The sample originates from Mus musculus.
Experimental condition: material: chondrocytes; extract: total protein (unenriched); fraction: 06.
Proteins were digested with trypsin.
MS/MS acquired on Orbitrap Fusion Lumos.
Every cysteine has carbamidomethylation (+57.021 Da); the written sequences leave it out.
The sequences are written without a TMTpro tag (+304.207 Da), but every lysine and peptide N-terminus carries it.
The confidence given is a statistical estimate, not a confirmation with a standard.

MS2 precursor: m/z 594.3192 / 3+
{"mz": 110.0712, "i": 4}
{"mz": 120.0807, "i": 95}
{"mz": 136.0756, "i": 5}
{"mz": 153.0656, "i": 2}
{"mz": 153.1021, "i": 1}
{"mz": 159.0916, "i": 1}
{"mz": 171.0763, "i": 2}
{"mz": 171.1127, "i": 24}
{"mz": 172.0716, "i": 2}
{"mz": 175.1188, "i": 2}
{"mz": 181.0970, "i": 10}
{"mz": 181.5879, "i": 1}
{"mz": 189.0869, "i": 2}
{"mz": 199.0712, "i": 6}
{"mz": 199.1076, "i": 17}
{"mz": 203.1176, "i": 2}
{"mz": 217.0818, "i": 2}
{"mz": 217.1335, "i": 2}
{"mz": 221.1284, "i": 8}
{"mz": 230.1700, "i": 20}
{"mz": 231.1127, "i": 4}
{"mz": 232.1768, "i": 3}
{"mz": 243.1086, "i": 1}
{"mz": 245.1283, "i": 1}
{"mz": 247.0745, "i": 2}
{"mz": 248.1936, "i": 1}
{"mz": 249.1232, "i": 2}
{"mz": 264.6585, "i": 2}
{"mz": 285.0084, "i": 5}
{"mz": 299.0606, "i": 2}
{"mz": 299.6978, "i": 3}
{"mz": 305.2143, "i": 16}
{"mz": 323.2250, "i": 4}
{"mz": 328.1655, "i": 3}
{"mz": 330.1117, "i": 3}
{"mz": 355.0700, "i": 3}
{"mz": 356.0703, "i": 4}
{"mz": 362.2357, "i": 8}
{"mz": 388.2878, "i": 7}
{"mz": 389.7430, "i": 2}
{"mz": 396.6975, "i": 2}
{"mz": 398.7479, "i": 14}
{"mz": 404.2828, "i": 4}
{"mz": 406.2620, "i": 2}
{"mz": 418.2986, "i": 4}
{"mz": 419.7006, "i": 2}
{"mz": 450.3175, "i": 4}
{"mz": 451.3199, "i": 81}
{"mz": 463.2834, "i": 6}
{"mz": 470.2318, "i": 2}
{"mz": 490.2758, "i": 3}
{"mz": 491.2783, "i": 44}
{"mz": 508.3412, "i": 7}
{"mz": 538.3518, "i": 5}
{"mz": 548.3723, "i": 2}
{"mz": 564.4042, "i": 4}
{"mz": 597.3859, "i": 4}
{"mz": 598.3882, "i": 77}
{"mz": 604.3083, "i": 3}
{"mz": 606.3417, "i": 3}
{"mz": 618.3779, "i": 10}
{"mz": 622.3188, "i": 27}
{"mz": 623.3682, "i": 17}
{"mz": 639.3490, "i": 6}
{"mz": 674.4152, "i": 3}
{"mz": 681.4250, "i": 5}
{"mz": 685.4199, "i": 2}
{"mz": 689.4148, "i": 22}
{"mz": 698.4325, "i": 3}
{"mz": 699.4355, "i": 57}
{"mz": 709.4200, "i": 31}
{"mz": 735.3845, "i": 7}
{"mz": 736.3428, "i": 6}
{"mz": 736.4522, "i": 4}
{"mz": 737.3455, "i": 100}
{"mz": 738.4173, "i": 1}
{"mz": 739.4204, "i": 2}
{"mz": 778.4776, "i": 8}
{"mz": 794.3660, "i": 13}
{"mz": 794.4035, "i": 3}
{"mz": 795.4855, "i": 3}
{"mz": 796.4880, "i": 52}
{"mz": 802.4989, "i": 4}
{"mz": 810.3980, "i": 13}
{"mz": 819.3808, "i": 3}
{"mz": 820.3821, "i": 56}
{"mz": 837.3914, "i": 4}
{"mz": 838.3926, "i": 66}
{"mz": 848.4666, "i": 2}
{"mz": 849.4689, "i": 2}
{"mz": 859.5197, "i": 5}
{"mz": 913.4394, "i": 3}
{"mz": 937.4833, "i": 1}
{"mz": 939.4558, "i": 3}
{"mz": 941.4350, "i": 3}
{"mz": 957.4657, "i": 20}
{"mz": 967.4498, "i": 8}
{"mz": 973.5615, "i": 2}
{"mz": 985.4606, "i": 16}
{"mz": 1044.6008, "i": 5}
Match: GEMDTFPTFK
Posterior probability: 99%
Other contenders: none close
Chemical formula: C69[13C]14H127N13[15N]4O23S | Calculated mass: 1779.9363 Da | Bond coverage: 9 of 9 | Protein match: ATP synthase peripheral stalk subunit F6, mitochondrial (Atp5pf, P97450) | Residues whose order the peaks leave open: none
Interpreted peaks:
451.3199  y1
598.3882  y2
299.6978  y2(2+)
699.4355  y3
796.4880  y4
398.7479  y4(2+)
1044.6008  y6
362.2357  b1
491.2783  b2
622.3188  b3
737.3455  b4
838.3926  b5
985.4606  b6
681.4250  y3-H2O
778.4776  y4-H2O
389.7430  y4-H2O(2+)
604.3083  b3-H2O
820.3821  b5-H2O
967.4498  b6-H2O
463.2834  a2
810.3980  a5
957.4657  a6
171.1127  internal PT-CO
181.0970  internal PT-H2O
189.0869  internal DT-CO
199.0712  internal DT-H2O
199.1076  internal PT
217.0818  internal DT
217.1335  internal FP-CO
221.1284  internal TF-CO
231.1127  internal TF-H2O
245.1283  internal FP
247.0745  internal MD
249.1232  internal TF
120.0807  imm. F
305.2143  whole tag
Probable second peptide in the scan: VVDALGNAIDGK/3 at m/z 594.02, with y2 508.3412, b3 618.3779, y3 623.3682, b4 689.4148, y4 736.4522, b5 802.4989, b6 859.5197, b7 973.5615